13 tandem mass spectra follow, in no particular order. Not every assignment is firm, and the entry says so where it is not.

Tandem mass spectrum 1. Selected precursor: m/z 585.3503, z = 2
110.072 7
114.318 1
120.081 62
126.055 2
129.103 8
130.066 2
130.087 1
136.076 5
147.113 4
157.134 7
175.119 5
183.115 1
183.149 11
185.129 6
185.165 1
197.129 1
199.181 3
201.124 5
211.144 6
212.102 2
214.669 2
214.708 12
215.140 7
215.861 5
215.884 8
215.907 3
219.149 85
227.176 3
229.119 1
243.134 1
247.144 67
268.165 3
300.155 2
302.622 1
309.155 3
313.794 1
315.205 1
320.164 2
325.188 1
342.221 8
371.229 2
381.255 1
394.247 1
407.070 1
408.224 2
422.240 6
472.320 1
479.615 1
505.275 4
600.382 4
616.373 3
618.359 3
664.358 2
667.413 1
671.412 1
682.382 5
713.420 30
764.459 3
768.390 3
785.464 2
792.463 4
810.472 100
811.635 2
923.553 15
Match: FVLPPNLT[Formyl]LK - high
Modified residues: formylation on T8
Formula: C57H92N12O14
Calculated monoisotopic mass: 1168.6856 Da
Precursor error: +0.4 ppm
Bond coverage: 4 of 9
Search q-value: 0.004
Marked peaks: 810.472 is y7, 219.149 is a2, 247.144 is b2, 120.081 is immonium F, 713.420 is y6, 923.553 is y8, 183.149 is int. LP-CO, 342.221 is b3-H2O, 129.103 is y1-H2O, 215.140 is int. LT[Formyl]-CO, 211.144 is int. LP, 422.240 is int. LPPN, 147.113 is y1, 792.463 is y7-H2O, 309.155 is int. PPN, 371.229 is y3-H2O, 212.102 is int. PN, 243.134 is int. LT[Formyl], 130.087 is y1-NH3, 325.188 is int. PNL

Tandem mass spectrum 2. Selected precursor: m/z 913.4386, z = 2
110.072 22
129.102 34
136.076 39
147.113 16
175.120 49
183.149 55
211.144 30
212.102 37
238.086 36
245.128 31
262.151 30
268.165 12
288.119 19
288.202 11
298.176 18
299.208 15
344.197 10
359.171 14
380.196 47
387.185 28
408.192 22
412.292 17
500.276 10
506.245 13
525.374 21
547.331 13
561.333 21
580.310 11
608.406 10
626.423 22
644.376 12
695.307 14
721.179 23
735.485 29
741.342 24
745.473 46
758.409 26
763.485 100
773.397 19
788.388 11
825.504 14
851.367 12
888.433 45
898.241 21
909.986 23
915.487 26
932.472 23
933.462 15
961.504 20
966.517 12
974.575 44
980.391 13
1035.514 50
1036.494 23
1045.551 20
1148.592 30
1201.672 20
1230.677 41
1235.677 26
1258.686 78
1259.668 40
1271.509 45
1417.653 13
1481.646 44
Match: VSVEDM[Oxidation]LFDEQDIIR picked at isotope +1 - high
Modified residues: oxidation on M6
Formula: C78H125N19O29S
Calculated monoisotopic mass: 1823.8611 Da
Bond coverage: 6 of 14
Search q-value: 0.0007
Marked peaks: 1035.514 is y8, 175.120 is y1, 888.433 is y7, 1148.592 is y9, 644.376 is y5, 268.165 is b3-H2O, 288.202 is y2

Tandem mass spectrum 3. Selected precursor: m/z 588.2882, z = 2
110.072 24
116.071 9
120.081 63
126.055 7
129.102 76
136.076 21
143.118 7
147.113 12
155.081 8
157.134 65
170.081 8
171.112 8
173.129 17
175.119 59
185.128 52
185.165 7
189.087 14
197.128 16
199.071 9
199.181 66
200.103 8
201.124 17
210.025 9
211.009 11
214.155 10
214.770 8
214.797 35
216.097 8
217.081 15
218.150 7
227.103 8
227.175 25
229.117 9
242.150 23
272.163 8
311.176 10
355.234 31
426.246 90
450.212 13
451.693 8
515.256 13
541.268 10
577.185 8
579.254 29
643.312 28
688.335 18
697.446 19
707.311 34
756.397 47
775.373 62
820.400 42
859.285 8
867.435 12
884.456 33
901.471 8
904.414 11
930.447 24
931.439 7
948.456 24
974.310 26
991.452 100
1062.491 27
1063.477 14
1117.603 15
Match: IASESFDGPRP - very high
Modified residues: none
Formula: C51H78N14O18
Calculated monoisotopic mass: 1174.5619 Da
Precursor error: -0.0 ppm
Bond coverage: 9 of 10
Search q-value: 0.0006
Source protein: Uncharacterized protein (LOC100827723, I1IQE0)
Cleavage: one end was not made by the enzyme
Marked peaks: 991.452 is y9, 426.246 is y4, 157.134 is a2, 120.081 is immonium F, 775.373 is y7, 185.128 is b2, 1062.491 is y10, 688.335 is y6, 904.414 is b9, 541.268 is y5, 116.071 is y1, 272.163 is b3

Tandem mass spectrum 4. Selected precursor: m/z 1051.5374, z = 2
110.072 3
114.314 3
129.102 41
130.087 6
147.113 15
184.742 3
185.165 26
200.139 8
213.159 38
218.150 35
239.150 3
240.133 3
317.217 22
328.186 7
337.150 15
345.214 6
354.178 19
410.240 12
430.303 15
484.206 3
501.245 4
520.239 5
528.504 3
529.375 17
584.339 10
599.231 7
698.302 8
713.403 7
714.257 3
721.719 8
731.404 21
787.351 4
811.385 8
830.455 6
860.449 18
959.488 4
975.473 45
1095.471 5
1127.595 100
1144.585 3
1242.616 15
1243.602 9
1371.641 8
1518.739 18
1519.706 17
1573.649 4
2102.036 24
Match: LVS[Formyl]QKFEDPAEGEDVLVAK - high
Modified residues: formylation on S3
Formula: C93H148N22O33
Calculated monoisotopic mass: 2101.0579 Da
Precursor error: +1.1 ppm
Bond coverage: 13 of 18
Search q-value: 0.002
Marked peaks: 1127.595 is y11, 975.473 is b8, 129.102 is y1-H2O, 213.159 is b2, 218.150 is y2, 185.165 is a2, 317.217 is y3, 731.404 is b6, 1518.739 is y14, 860.449 is b7, 529.375 is y5, 430.303 is y4, 1242.616 is y12, 147.113 is y1, 584.339 is b5, 1371.641 is y13, 200.139 is y2-H2O, 713.403 is b6-H2O, 328.186 is b3, 599.231 is int. PAEGED, 830.455 is y8, 130.087 is y1-NH3, 520.239 is int. KFED, 959.488 is y9, 787.351 is b14++, 484.206 is int. PAEGE

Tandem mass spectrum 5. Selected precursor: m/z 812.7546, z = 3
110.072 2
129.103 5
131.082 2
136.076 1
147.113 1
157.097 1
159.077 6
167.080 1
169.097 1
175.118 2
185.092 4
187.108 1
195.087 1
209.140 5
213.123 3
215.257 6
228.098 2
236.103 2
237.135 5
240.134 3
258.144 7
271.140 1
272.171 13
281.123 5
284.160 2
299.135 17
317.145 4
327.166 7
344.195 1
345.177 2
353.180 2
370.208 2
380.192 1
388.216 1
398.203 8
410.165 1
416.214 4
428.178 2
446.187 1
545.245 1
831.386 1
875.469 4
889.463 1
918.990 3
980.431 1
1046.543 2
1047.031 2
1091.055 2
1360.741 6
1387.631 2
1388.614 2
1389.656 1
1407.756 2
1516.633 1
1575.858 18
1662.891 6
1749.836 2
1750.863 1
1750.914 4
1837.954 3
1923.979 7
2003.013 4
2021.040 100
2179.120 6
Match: SAVSAPSSSSPAPAAGAVAAERLEPR - high
Modified residues: none
Formula: C102H170N32O37
Calculated monoisotopic mass: 2435.2405 Da
Precursor error: +0.6 ppm
Bond coverage: 12 of 25
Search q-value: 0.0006
Source protein: Ferredoxin--nitrite reductase, chloroplastic (LOC100834109, I1IEV4)
Cleavage: one end was not made by the enzyme
Marked peaks: 2021.040 is y21, 1575.858 is y16, 272.171 is y2, 398.203 is b5-H2O, 258.144 is b3, 1923.979 is y20, 327.166 is b4-H2O, 2179.120 is y23, 1662.891 is y17, 159.077 is b2, 2003.013 is y21-H2O, 875.469 is y18++, 416.214 is b5, 185.092 is int. PS, 240.134 is b3-H2O, 918.990 is y19++, 131.082 is a2, 175.118 is y1, 345.177 is b4, 1046.543 is y22++, 1407.756 is y14, 353.180 is int. SPAP, 271.140 is int. AAGA, 388.216 is a5, 169.097 is int. AP, 187.108 is int. VS, 157.097 is int. PS-CO, 446.187 is int. PSSSS, 167.080 is int. PS-H2O

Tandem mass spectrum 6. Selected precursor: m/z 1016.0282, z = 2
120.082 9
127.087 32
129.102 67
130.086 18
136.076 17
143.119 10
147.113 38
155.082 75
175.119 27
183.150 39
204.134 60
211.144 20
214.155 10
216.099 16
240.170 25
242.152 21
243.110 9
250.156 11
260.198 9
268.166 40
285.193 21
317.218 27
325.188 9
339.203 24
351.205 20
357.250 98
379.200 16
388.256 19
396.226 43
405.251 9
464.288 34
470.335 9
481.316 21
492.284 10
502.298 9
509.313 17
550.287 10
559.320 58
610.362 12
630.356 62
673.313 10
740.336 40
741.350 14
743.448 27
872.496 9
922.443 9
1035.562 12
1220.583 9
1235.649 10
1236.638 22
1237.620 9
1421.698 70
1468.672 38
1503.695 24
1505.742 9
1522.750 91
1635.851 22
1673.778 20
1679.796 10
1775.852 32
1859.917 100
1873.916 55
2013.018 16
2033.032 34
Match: GPIQLTGQSNYQ[Deamidated]LAGNAIGK - high
Modified residues: deamidation on Q12
Formula: C88H143N25O30
Calculated monoisotopic mass: 2030.0433 Da
Precursor error: -0.7 ppm
Bond coverage: 16 of 19
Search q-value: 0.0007
Source protein: chitinase (LOC100829018, I1I5T0)
Marked peaks: 1522.750 is y15, 155.082 is b2, 1421.698 is y14, 129.102 is y1-H2O, 630.356 is y7, 204.134 is y2, 559.320 is y6, 396.226 is b4, 268.166 is b3, 183.150 is int. PI-CO, 147.113 is y1, 127.087 is a2, 317.218 is y3, 743.448 is y8, 240.170 is a3, 339.203 is int. PIQ, 1635.851 is y16, 1236.638 is y12, 481.316 is a5, 242.152 is int. IQ, 211.144 is int. PI, 388.256 is y4, 130.086 is y1-NH3, 509.313 is b5, 136.076 is immonium Y, 216.099 is int. QS, 379.200 is b4-NH3, 1035.562 is y10, 610.362 is b6, 250.156 is b3-H2O, 214.155 is int. IQ-CO, 492.284 is b5-NH3, 872.496 is y9, 1505.742 is y15-NH3, 502.298 is y5, 243.110 is int. AGN

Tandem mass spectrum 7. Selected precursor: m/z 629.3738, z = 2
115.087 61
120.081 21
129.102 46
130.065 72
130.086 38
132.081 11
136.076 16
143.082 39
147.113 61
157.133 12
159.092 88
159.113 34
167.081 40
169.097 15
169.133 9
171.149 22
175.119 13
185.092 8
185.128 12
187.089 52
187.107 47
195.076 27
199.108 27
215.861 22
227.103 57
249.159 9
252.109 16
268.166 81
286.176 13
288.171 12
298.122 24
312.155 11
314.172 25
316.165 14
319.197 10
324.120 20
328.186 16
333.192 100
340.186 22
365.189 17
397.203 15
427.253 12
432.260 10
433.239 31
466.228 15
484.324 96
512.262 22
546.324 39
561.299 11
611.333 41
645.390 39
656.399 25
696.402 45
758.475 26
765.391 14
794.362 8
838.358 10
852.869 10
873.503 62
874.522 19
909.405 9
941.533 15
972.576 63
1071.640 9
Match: VSVVDLVINTAK - very high
Modified residues: none
Formula: C56H100N14O18
Calculated monoisotopic mass: 1256.7340 Da
Precursor error: -0.8 ppm
Bond coverage: 9 of 11
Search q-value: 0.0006
Source protein: Glyceraldehyde-3-phosphate dehydrogenase (LOC100829538, A0A0Q3LKL4)
Cleavage: one end was not made by the enzyme
Marked peaks: 268.166 is b3-H2O, 972.576 is y9, 873.503 is y8, 147.113 is y1, 187.107 is b2, 129.102 is y1-H2O, 645.390 is y6, 546.324 is y5, 130.086 is y1-NH3, 159.113 is a2, 433.239 is y4, 758.475 is y7, 314.172 is int. VVD, 328.186 is int. VDL, 169.097 is b2-H2O, 286.176 is b3, 427.253 is int. VVDL, 319.197 is y3, 1071.640 is y10

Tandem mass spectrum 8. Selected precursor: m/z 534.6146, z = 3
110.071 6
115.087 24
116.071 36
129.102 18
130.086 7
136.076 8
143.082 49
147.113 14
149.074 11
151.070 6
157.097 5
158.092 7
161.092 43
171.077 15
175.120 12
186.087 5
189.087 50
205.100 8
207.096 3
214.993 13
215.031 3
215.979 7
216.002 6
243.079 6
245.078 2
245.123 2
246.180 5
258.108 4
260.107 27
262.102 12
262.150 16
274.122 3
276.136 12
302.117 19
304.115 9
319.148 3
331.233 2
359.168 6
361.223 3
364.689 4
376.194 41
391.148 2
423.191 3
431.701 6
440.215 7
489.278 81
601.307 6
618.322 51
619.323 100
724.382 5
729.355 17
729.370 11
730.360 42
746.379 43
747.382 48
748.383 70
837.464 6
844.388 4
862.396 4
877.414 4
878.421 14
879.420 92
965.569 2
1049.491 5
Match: AANADGHKITYS[Formyl]VVK - very low; AANADGHKIT[Formyl]YSVVK - very low
Too few site-determining ions to place the modification firmly.
Marked peaks (top candidate): 143.082 is b2, 115.087 is a2, 129.102 is y1-H2O, 147.113 is y1, 136.076 is immonium Y, 130.086 is y1-NH3, 110.071 is immonium H, 837.464 is y7, 724.382 is y6, 246.180 is y2, 965.569 is y8

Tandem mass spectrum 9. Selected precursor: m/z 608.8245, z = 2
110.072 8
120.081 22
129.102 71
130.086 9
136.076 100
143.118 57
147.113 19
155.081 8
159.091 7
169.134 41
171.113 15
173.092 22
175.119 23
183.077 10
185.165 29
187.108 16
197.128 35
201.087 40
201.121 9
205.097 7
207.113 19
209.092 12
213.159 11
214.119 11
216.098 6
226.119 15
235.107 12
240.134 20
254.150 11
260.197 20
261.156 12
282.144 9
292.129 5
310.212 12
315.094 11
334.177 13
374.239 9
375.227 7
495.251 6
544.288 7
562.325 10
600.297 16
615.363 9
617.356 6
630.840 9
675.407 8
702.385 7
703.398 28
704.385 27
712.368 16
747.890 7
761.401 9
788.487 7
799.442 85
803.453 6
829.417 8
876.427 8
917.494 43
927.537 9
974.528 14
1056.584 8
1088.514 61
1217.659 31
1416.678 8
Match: EAVNVSLEN[Deamidated]LK - high
Modified residues: deamidation on N9
Formula: C52H89N13O20
Calculated monoisotopic mass: 1215.6347 Da
Precursor error: -0.2 ppm
Bond coverage: 8 of 10
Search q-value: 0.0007
Source protein: Carbonic anhydrase (LOC100834303, A0A0Q3GCH7)
Marked peaks: 129.102 is y1-H2O, 917.494 is y8, 201.087 is b2, 704.385 is y6, 173.092 is a2, 260.197 is y2, 147.113 is y1, 600.297 is b6, 183.077 is b2-H2O, 282.144 is b3-H2O, 130.086 is y1-NH3, 375.227 is y3, 803.453 is y7, 617.356 is y5

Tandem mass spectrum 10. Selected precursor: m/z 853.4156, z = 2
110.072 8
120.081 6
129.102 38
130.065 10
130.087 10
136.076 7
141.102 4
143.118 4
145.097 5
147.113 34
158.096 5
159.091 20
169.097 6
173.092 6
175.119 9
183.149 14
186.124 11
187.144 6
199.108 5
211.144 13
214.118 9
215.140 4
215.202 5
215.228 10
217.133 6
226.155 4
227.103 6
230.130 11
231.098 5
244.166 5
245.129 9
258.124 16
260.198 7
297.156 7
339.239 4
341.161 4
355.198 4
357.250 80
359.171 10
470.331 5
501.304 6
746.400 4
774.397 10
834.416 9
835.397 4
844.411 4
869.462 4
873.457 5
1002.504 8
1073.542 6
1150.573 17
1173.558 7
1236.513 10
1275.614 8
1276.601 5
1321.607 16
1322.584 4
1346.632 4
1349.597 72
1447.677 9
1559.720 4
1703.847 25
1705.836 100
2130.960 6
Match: WATASDAEVQQELEK picked at isotope +1 - high
Modified residues: none
Formula: C73H113N19O28
Calculated monoisotopic mass: 1703.8002 Da
Bond coverage: 8 of 14
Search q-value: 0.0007
Source protein: Glutamate--tRNA ligase, chloroplastic/mitochondrial (LOC100832669, I1HWI9)
Marked peaks: 129.102 is y1-H2O, 147.113 is y1, 159.091 is immonium W, 258.124 is b2, 230.130 is a2, 774.397 is y6, 130.087 is y1-NH3, 359.171 is b3, 1447.677 is y13, 1275.614 is y11, 1002.504 is y8, 1073.542 is y9, 873.457 is y7, 341.161 is b3-H2O, 1346.632 is y12

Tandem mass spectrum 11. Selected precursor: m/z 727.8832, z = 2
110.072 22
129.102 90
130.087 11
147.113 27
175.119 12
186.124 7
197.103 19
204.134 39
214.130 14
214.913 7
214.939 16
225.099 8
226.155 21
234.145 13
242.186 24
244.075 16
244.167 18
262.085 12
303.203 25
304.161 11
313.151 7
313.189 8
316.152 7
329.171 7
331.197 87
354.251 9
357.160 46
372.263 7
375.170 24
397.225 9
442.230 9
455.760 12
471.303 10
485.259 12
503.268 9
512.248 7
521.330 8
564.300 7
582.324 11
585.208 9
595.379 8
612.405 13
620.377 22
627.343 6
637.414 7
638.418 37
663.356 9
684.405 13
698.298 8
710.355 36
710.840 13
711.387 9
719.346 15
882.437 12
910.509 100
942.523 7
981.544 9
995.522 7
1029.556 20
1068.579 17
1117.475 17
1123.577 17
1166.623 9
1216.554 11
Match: VTSHSLQELQPSK picked at isotope +1 - high
Modified residues: none
Formula: C62H104N18O22
Calculated monoisotopic mass: 1452.7573 Da
Bond coverage: 8 of 12
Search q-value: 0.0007
Source protein: ERBB-3 BINDING PROTEIN 1 (LOC100841634, I1HKE1)
Marked peaks: 129.102 is y1-H2O, 331.197 is y3, 147.113 is y1, 110.072 is immonium H, 1029.556 is y9, 1123.577 is b10, 234.145 is y2, 882.437 is b8, 304.161 is b6-H2O++, 130.087 is y1-NH3, 442.230 is y4-NH3, 1166.623 is y10, 313.189 is y3-H2O, 512.248 is b5, 942.523 is y8, 995.522 is b9, 313.151 is int. QPS

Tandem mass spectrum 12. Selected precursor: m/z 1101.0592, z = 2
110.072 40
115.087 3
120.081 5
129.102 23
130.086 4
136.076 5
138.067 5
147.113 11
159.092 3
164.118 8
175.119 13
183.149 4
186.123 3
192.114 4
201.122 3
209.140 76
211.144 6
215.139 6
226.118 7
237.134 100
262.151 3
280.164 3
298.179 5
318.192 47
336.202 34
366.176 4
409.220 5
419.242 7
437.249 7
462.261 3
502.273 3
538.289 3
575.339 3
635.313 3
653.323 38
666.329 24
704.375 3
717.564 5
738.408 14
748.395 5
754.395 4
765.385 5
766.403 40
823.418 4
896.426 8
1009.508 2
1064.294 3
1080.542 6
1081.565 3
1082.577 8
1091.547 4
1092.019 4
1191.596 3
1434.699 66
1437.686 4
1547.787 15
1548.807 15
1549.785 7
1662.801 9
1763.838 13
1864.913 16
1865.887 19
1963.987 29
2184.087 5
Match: HVVTTDLPQEALMVQEFSR picked at isotope +1 - very high
Modified residues: none
Formula: C96H154N26O31S
Calculated monoisotopic mass: 2199.0994 Da
Bond coverage: 14 of 18
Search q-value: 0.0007
Source protein: Uncharacterized protein (LOC100842383, I1GMY3)
Marked peaks: 237.134 is b2, 209.140 is a2, 1434.699 is y12, 318.192 is b3-H2O, 766.403 is b7, 110.072 is immonium H, 653.323 is b6, 336.202 is b3, 1963.987 is y17, 666.329 is y5, 1864.913 is y16, 1547.787 is y13, 738.408 is a7, 175.119 is y1, 1763.838 is y15, 1662.801 is y14, 896.426 is y7, 226.118 is int. PQ, 419.242 is b4-H2O, 437.249 is b4, 1080.542 is y9, 211.144 is int. LP, 765.385 is y6, 748.395 is b7-H2O, 120.081 is immonium F, 409.220 is y3, 183.149 is int. LP-CO, 823.418 is b15-NH3++, 1091.547 is prec-H2O++, 538.289 is b5, 635.313 is b6-H2O, 1191.596 is b11, 262.151 is y2, 201.122 is int. VT, 1009.508 is y8

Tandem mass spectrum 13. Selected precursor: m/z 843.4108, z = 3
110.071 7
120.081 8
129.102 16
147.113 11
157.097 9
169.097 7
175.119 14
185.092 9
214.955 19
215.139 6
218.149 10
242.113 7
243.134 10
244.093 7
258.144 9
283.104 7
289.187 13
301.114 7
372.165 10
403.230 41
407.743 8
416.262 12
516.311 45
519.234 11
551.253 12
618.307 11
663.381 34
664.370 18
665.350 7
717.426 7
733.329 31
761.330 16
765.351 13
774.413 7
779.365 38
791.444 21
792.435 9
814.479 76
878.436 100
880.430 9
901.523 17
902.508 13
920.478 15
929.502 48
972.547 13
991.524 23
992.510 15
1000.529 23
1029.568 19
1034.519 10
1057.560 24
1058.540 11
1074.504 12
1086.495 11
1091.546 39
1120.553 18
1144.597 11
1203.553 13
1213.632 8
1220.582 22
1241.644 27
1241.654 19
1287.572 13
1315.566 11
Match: FSHFVDPAGGASGGPSGAS[Formyl]PSLTGLAR - moderate; FSHFVDPAGGASGGPS[Formyl]GASPSLTGLAR - very low
Too few site-determining ions to place the modification firmly.
Source protein: V-type proton ATPase subunit D (LOC100824871, I1J2G8)
Marked peaks (top candidate): 814.479 is y8, 929.502 is y9, 733.329 is b6, 1241.644 is y13, 1057.560 is y11, 1000.529 is y10, 175.119 is y1, 1287.572 is b14, 416.262 is y4, 1144.597 is y12, 1086.495 is b11, 618.307 is b5, 519.234 is b4, 372.165 is b3, 120.081 is immonium F, 407.743 is y8++, 242.113 is int. GPS, 110.071 is immonium H, 717.426 is y7, 244.093 is int. GAS[Formyl]

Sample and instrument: Organism: Brachypodium distachyon. The enzyme used for digestion was trypsin. Analysis was carried out on Q Exactive HF. Fragments with a clear isotope pattern were recalculated as singly charged ions.